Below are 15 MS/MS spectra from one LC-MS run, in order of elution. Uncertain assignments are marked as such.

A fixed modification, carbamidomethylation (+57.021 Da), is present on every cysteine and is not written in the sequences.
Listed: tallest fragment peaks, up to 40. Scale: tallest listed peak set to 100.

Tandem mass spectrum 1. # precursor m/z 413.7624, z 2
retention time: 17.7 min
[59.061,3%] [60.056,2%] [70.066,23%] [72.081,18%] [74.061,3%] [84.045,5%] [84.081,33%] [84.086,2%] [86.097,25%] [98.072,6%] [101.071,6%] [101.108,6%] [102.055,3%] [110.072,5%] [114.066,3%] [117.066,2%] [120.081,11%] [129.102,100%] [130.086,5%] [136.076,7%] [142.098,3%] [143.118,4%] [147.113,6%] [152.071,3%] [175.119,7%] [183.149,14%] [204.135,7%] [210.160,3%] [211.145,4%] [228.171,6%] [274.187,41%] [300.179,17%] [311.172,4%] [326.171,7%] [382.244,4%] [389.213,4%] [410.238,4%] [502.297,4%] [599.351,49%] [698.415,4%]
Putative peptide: KVPLDVR
Estimated confidence: very strong
PTMs: none
Theoretical neutral mass: 825.5072 Da
Protein: Co-chaperonin GroES (groS, E6MF27)
Position in protein: 53-59
Measured neutral mass: 825.510 Da
Fragment annotation:
mz,ion
599.351,y5
274.187,y2
84.081,immonium K-NH3
86.097,immonium L/I
70.066,immonium P
72.081,immonium V
300.179,y5++
175.119,y1
326.171,internal-PLD
101.108,a1
228.171,b2
389.213,y3
502.297,y4
211.145,b2-NH3
698.415,y6
210.160,b2-H2O

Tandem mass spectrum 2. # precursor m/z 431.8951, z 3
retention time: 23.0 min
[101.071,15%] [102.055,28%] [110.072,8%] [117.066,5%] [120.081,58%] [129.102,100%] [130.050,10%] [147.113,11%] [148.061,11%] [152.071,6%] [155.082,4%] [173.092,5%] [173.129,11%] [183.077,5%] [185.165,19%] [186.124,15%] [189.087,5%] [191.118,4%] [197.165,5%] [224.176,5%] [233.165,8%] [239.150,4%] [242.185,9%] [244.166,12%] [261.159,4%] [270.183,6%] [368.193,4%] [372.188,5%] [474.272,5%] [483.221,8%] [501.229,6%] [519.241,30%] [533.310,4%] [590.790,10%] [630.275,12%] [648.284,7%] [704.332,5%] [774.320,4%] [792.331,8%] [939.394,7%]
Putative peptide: IKLFGSEGKADE
Estimated confidence: very strong
PTMs: none
Theoretical neutral mass: 1292.6612 Da
Protein: Fructose-1,6-bisphosphate aldolase, class II (fba, B0MEJ1)
Position in protein: 278-289
Measured neutral mass: 1292.663 Da
Fragment annotation:
mz,ion
120.081,immonium F
519.241,y5
102.055,immonium E
630.275,y6-H2O
148.061,y1
130.050,y1-H2O
590.790,y11++
242.185,b2
792.331,y8
648.284,y6
939.394,y9
501.229,y5-H2O
372.188,internal-GKAD
224.176,b2-H2O
774.320,y8-H2O

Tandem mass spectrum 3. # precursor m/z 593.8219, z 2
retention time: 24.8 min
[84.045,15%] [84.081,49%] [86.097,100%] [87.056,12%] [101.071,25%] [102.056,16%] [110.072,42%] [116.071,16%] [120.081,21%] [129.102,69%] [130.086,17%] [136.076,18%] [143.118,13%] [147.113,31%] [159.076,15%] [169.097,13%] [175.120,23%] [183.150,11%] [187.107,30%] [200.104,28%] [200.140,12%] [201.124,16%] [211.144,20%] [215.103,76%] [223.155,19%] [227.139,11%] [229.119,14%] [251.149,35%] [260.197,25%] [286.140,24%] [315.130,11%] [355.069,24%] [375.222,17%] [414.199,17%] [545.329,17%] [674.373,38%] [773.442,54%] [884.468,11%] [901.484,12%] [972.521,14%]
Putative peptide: VDAQVEAVDLK
Estimated confidence: very strong
PTMs: none
Theoretical neutral mass: 1185.6241 Da
Protein: PTS system, Lactose/Cellobiose specific IIB subunit (ANACAC_02150, B0MFQ1)
Position in protein: 31-41
Measured neutral mass: 1185.629 Da
Fragment annotation:
mz,ion
86.097,immonium L/I
215.103,b2
129.102,y1-H2O
773.442,y7
84.081,immonium K-NH3
674.373,y6
147.113,y1
187.107,a2
200.104,internal-AQ
101.071,immonium Q
260.197,y2
286.140,b3
130.086,y1-NH3
375.222,y3
414.199,b4
545.329,y5
102.056,immonium E
201.124,internal-VE-CO
84.045,immonium E-H2O
229.119,internal-VE
315.130,internal-DAQ
884.468,y8-NH3

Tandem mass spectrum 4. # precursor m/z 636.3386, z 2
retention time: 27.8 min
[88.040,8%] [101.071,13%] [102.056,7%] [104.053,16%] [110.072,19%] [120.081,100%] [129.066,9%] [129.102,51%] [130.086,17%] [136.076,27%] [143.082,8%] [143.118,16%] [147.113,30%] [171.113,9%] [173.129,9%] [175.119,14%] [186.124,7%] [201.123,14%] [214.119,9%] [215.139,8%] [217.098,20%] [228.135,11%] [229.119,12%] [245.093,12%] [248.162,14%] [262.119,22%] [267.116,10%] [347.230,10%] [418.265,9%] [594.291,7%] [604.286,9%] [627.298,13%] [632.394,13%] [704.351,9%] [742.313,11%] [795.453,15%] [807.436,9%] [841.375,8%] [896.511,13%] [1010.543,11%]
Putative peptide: FNNTYTLAVTK
Estimated confidence: very strong
PTMs: none
Theoretical neutral mass: 1270.6558 Da
Protein: ABC transporter, substrate-binding protein, QAT family (ANACAC_03812, B0MJK0)
Position in protein: 355-365
Measured neutral mass: 1270.663 Da
Fragment annotation:
mz,ion
120.081,immonium F
129.102,y1-H2O
147.113,y1
136.076,immonium Y
262.119,b2
130.086,y1-NH3
143.118,internal-AV-CO
795.453,y7
201.123,internal-VT
248.162,y2
632.394,y6
896.511,y8
245.093,b2-NH3
1010.543,y9
347.230,y3
418.265,y4
173.129,internal-VT-CO
171.113,internal-AV
215.139,internal-TL

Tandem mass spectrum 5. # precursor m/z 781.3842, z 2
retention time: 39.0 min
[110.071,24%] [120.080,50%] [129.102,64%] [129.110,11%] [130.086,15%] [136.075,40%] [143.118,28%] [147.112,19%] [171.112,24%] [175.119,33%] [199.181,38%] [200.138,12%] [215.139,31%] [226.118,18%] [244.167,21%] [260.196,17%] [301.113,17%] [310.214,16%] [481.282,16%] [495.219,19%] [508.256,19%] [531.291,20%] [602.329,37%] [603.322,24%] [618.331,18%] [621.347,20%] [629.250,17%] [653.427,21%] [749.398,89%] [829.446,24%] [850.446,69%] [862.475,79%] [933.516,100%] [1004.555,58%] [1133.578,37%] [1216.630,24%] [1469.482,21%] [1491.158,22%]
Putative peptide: AGAGGDEAALFAADVAR
Estimated confidence: very strong
PTMs: none
Theoretical neutral mass: 1560.7532 Da
Protein: Peptide chain release factor 1 (prfA, B0M9E9)
Position in protein: 116-132
Measured neutral mass: 1560.754 Da
Fragment annotation:
mz,ion
933.516,y9
749.398,y7
862.475,y8
1004.555,y10
120.080,immonium F
1133.578,y11
602.329,y6
175.119,y1
143.118,internal-VA-CO
171.112,internal-VA
531.291,y5
301.113,internal-AGGD
629.250,b8

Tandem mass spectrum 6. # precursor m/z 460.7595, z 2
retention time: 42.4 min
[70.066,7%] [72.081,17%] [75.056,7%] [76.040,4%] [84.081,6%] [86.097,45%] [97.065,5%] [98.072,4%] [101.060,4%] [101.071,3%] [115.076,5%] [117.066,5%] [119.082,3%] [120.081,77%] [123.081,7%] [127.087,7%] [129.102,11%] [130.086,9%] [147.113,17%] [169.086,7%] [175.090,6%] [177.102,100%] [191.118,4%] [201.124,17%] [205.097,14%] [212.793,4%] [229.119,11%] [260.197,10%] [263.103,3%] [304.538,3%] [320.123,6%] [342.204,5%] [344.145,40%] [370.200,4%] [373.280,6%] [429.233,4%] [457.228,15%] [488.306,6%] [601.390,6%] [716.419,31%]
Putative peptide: GFDIDLIK
Estimated confidence: very strong
PTMs: none
Theoretical neutral mass: 919.5015 Da
Protein: ABC transporter, substrate-binding protein, family 3 (ANACAC_03612, B0MJ07)
Position in protein: 81-88
Measured neutral mass: 919.504 Da
Fragment annotation:
mz,ion
177.102,a2
120.081,immonium F
86.097,immonium L/I
344.145,internal-DID
716.419,y6
201.124,internal-DI-CO
147.113,y1
457.228,internal-DIDL
205.097,b2
229.119,internal-DI
129.102,y1-H2O
260.197,y2
130.086,y1-NH3
488.306,y4
373.280,y3
84.081,immonium K-NH3
601.390,y5
320.123,b3
342.204,internal-IDL
263.103,internal-FD

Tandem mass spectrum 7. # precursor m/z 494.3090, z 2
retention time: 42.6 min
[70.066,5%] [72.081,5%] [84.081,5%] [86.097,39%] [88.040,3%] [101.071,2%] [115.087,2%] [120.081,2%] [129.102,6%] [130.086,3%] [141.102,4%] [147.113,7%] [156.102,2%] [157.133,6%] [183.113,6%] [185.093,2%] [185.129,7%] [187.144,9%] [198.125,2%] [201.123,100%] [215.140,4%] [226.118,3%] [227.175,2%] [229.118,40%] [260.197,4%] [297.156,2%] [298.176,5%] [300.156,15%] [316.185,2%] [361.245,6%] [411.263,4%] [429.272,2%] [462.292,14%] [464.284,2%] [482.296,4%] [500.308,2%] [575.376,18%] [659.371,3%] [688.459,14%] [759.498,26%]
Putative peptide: DLALITTLK
Estimated confidence: very strong
PTMs: none
Theoretical neutral mass: 986.6012 Da
Protein: Isocitrate dehydrogenase [NADP] (ANACAC_00151, B0M9I3)
Position in protein: 372-380
Measured neutral mass: 986.603 Da
Fragment annotation:
mz,ion
201.123,a2
229.118,b2
86.097,immonium L/I
759.498,y7
575.376,y5
300.156,b3
462.292,y4
688.459,y6
187.144,internal-IT-CO
185.129,internal-LA
147.113,y1
129.102,y1-H2O
361.245,y3
157.133,internal-LA-CO
298.176,internal-ITT-H2O
84.081,immonium K-NH3
260.197,y2
215.140,internal-IT
88.040,a1
130.086,y1-NH3
429.272,internal-LITT
316.185,internal-ITT
227.175,internal-LI

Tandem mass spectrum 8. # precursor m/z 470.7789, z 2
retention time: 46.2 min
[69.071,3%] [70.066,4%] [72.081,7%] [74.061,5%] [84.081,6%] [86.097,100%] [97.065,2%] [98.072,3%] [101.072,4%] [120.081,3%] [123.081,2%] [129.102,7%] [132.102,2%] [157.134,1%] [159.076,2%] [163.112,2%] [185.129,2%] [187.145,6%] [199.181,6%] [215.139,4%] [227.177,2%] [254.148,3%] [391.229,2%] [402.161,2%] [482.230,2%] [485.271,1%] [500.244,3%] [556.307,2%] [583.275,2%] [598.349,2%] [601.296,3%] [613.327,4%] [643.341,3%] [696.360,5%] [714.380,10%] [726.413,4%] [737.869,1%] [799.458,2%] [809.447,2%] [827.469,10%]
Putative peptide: ITIDHITK
Estimated confidence: strong
PTMs: none
Theoretical neutral mass: 939.5389 Da
Protein: ABC transporter, ATP-binding protein (ANACAC_02990, B0MHM8)
Position in protein: 2-9
Measured neutral mass: 939.543 Da
Fragment annotation:
mz,ion
86.097,immonium L/I
827.469,y7
129.102,y1-H2O
187.145,a2
84.081,immonium K-NH3
74.061,immonium T
726.413,y6
215.139,b2
613.327,y5
809.447,y7-H2O

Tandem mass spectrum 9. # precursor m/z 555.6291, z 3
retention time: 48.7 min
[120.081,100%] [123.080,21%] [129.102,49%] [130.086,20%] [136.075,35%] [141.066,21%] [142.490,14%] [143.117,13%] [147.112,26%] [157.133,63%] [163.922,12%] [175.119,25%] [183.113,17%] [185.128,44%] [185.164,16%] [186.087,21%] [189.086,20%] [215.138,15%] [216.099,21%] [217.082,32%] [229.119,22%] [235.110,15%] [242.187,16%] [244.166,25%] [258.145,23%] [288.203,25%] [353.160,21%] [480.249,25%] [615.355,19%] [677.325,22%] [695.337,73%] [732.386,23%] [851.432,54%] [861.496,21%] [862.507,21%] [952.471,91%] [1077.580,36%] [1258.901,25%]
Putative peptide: ALIANMVTGVSQGFEK
Estimated confidence: strong
PTMs: none
Theoretical neutral mass: 1663.8603 Da
Protein: Large ribosomal subunit protein uL6 (rplF, E6MHL1)
Position in protein: 70-85
Measured neutral mass: 1663.865 Da
Fragment annotation:
mz,ion
120.081,immonium F
952.471,y9
695.337,y6
157.133,a2
851.432,y8
129.102,y1-H2O
185.128,b2
147.112,y1
480.249,y4
258.145,y2-H2O
677.325,y6-H2O
186.087,internal-AN
216.099,internal-SQ
130.086,y1-NH3

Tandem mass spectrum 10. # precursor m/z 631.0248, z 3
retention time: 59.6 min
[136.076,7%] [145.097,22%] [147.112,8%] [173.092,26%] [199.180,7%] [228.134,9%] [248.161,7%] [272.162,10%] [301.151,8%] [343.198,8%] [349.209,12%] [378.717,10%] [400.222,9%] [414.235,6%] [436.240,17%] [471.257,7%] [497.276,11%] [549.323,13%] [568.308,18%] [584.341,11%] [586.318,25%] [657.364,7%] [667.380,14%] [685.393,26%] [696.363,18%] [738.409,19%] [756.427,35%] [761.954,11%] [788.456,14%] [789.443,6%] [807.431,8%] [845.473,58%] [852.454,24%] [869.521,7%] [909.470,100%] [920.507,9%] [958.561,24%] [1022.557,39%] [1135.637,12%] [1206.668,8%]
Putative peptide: TALTGAAVAILGGVM[+15.9949]LSTTK
Estimated confidence: very strong
PTMs: oxidation on M15
Theoretical neutral mass: 1890.0496 Da
Protein: Putative glycolate oxidase, subunit GlcD (HMP0721_1530, E6MHP5)
Position in protein: 81-100
Measured neutral mass: 1890.053 Da
Fragment annotation:
mz,ion
909.470,y9
845.473,y9-CH4SO
1022.557,y10
756.427,b9
685.393,b8
173.092,b2
586.318,b7
852.454,y8
958.561,y10-CH4SO
145.097,a2
738.409,b9-H2O
696.363,y6
568.308,b7-H2O
436.240,y4
788.456,y8-CH4SO
667.380,b8-H2O
549.323,y5
349.209,y3
1135.637,y11
497.276,b6-H2O
272.162,internal-LTG
228.134,internal-LGG
343.198,internal-ALTG
1206.668,y12
147.112,y1
301.151,internal-TGAA
869.521,b10
248.161,y2

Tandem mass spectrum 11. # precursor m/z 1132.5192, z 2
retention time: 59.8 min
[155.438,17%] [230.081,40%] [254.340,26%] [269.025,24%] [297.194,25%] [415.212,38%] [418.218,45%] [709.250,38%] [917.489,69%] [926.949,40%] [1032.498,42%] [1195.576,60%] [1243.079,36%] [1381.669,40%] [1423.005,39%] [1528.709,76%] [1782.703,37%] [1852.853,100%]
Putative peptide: YM[+15.9949]TPGGIFDAYDAEVTVWGR
Estimated confidence: strong
PTMs: oxidation on M2
Theoretical neutral mass: 2263.0256 Da
Protein: Electron transfer flavoprotein small subunit (ANACAC_00252, B0M9N0)
Position in protein: 185-204
Measured neutral mass: 2263.024 Da
Fragment annotation:
mz,ion
1852.853,y17
1528.709,y13
917.489,y8
1195.576,y10
418.218,y3
1032.498,y9
926.949,y17++

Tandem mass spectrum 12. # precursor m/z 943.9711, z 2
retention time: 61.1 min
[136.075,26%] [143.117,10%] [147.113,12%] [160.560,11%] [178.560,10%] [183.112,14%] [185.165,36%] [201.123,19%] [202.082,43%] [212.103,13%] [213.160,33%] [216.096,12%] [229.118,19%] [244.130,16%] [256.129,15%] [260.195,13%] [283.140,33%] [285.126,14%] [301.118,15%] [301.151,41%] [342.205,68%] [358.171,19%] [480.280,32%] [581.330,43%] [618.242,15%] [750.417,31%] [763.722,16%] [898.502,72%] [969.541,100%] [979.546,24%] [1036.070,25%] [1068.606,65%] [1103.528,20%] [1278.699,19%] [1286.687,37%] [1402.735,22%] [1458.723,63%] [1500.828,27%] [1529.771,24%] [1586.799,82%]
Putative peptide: NSVGAGDSMVAGFLTGYLK
Estimated confidence: very strong
PTMs: none
Theoretical neutral mass: 1885.9244 Da
Protein: Tagatose-6-phosphate kinase (pfkB, B0MH64)
Position in protein: 245-263
Measured neutral mass: 1885.928 Da
Fragment annotation:
mz,ion
969.541,y9
1586.799,y16
898.502,y8
1068.606,y10
1458.723,y14
581.330,y5
202.082,b2
301.151,b3
1286.687,y12
283.140,b3-H2O
480.280,y4
136.075,immonium Y
1529.771,y15
358.171,b4
244.130,internal-SVG
260.195,y2
147.113,y1

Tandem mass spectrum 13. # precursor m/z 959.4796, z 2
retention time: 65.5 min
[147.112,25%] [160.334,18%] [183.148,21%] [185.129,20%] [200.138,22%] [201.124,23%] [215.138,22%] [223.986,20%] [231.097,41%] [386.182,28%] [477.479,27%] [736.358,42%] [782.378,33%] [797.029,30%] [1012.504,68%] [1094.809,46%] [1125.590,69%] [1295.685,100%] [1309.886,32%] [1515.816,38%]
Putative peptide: TEATGYGLLYLTDEMLK
Estimated confidence: strong
PTMs: none
Theoretical neutral mass: 1916.9441 Da
Protein: Glutamate dehydrogenase (ANACAC_03049, B0MHT7)
Position in protein: 227-243
Measured neutral mass: 1916.945 Da
Fragment annotation:
mz,ion
1295.685,y11
1125.590,y9
1012.504,y8
736.358,y6
231.097,b2
147.112,y1
215.138,internal-LT

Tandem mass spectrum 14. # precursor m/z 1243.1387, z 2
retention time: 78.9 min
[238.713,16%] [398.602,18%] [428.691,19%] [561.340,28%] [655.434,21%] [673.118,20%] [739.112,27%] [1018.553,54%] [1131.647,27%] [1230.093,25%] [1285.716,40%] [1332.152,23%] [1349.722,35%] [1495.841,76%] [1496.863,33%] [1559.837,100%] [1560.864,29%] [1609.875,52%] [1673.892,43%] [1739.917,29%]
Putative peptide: LYSYGVENPIM[+15.9949]AIENLTATTLR
Estimated confidence: strong
PTMs: oxidation on M11
Theoretical neutral mass: 2484.2570 Da
Protein: SPFH/Band 7/PHB domain protein (ANACAC_00235, B0M9L6)
Position in protein: 83-104
Measured neutral mass: 2484.263 Da
Fragment annotation:
mz,ion
1559.837,y14
1018.553,y9
1673.892,y15
1285.716,y12-CH4SO
1349.722,y12
561.340,y5
1131.647,y10

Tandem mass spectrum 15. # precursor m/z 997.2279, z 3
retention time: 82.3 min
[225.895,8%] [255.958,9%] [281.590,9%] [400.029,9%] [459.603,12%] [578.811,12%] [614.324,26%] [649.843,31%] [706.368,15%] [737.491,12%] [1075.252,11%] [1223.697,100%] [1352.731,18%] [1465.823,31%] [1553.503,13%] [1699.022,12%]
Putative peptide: KLFEENPGQIAALIIEPVAANMGVVLPR
Estimated confidence: weak
Measured neutral mass: 2988.662 Da
Fragment annotation:
mz,ion
1223.697,y12
649.843,b12++
1465.823,y14
614.324,b11++
1352.731,y13
578.811,b10++

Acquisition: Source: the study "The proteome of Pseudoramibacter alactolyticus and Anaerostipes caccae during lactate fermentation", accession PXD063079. Organisms in this study: Anaerostipes caccae and Pseudoramibacter alactolyticus. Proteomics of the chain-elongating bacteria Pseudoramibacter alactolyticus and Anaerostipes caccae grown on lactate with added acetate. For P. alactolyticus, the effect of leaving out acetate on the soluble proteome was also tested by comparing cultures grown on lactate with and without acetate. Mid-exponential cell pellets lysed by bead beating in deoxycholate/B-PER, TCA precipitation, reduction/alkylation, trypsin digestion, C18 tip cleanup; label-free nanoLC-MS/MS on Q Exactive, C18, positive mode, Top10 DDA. Protease: trypsin. Precursors were fragmented using HCD; instrument: Q Exactive.